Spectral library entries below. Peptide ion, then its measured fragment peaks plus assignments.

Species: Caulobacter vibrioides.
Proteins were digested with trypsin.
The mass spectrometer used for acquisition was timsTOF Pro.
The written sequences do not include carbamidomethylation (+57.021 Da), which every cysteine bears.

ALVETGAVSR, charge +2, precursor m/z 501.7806
284.195 = 0.02 (b3)
330.167 = 0.01 (int VET)
344.186 = 0.01 (y3-17)
361.216 = 0.04 (y3)
409.718 = 0.01 (y8^2)
412.211 = 0.01
413.239 = 0.01 (b4)
432.255 = 0.04 (y4)
469.267 = 0.01
489.277 = 0.20 (y5)
489.290 = 0.03
490.272 = 0.02
546.297 = 0.01
572.307 = 0.03 (y6-18)
572.326 = 0.01
573.285 = 0.01
590.285 = 0.01
590.323 = 0.72 (y6)
603.308 = 0.04
675.340 = 0.01
701.334 = 0.04
701.353 = 0.14 (y7-18)
719.365 = 1.00 (y7)
721.351 = 0.02
721.384 = 0.02
782.409 = 0.02
800.424 = 0.13 (y8-18)
800.452 = 0.01
818.432 = 0.78 (y8)
941.501 = 0.02
Reliability: confident

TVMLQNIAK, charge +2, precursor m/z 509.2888
282.178 = 0.06
294.175 = 0.02
328.176 = 0.02
329.168 = 0.02
332.162 = 0.04 (b3)
339.165 = 0.03
340.207 = 0.02
356.189 = 0.03 (int LQN)
366.225 = 0.03
376.194 = 0.02
401.251 = 0.03
421.245 = 0.06
421.752 = 0.08
429.241 = 0.02
445.275 = 0.04 (y4)
449.745 = 0.02
450.255 = 0.02 (y8-17^2)
450.272 = 0.03
458.760 = 0.02 (y8^2)
463.760 = 0.02
470.207 = 0.03
482.229 = 0.02
487.228 = 0.04 (int MLQN)
487.240 = 0.03
521.305 = 0.07
529.318 = 0.02
539.309 = 0.07
555.299 = 0.02 (b5-18)
555.339 = 0.02
556.308 = 0.05 (y5-17)
559.253 = 0.03
568.316 = 0.02
572.315 = 0.09
572.328 = 0.04
573.335 = 0.16 (y5)
573.353 = 0.04
583.284 = 0.05
583.302 = 0.02
600.315 = 0.13
603.340 = 0.02
635.383 = 0.02
652.305 = 0.02
654.323 = 0.02
654.359 = 0.02
671.348 = 0.03
686.381 = 0.02
686.414 = 0.32 (y6)
686.433 = 0.09
698.391 = 0.02
731.441 = 0.50
732.482 = 0.02
734.450 = 0.02
800.431 = 0.05 (b7)
809.427 = 0.02
817.457 = 1.00 (y7)
817.487 = 0.02
827.454 = 0.02
832.427 = 0.03
832.435 = 0.03
842.461 = 0.04
842.477 = 0.04
860.501 = 0.02
916.520 = 0.02 (y8)
917.512 = 0.02
Reliability: confident

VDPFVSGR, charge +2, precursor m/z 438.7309
215.107 = 0.01
217.137 = 0.01
245.125 = 0.02
245.130 = 0.02
302.144 = 0.02 (y3-17)
319.170 = 0.10 (y3)
331.694 = 0.02
332.200 = 0.01
344.194 = 0.02 (int PFV)
385.823 = 0.03
389.192 = 0.01
389.199 = 0.02 (y7^2)
407.215 = 0.01
418.239 = 0.28 (y4)
419.252 = 0.05
548.272 = 0.02 (y5-17)
565.306 = 0.73 (y5)
566.283 = 0.02
566.330 = 0.01
644.345 = 0.03 (y6-18)
645.332 = 0.03 (b6)
662.360 = 1.00 (y6)
663.380 = 0.04
759.374 = 0.01 (y7-18)
761.359 = 0.02
777.388 = 0.08 (y7)
777.405 = 0.02
778.377 = 0.03
Reliability: confident